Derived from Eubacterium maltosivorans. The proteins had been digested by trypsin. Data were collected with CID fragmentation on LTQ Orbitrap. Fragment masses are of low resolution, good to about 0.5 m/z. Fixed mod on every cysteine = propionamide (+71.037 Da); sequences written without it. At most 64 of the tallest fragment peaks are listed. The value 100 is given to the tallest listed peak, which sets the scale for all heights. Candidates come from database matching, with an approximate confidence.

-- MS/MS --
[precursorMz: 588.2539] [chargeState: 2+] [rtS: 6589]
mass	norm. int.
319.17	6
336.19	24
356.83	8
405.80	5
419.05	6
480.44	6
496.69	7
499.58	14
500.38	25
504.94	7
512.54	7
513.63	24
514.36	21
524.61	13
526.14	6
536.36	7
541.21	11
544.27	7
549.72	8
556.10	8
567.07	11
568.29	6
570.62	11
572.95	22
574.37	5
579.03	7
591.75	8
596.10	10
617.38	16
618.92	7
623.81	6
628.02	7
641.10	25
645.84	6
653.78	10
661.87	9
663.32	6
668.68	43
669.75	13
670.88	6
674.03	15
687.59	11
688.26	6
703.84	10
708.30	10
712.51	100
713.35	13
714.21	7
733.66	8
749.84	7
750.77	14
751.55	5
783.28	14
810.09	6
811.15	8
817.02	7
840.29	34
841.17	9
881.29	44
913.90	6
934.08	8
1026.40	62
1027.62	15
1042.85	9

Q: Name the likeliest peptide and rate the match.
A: FFMREEWM
Reliability: 98%

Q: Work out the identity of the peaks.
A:
336.19: y2
881.29: y6
840.29: b6
1026.40: b7
841.17: b6 13C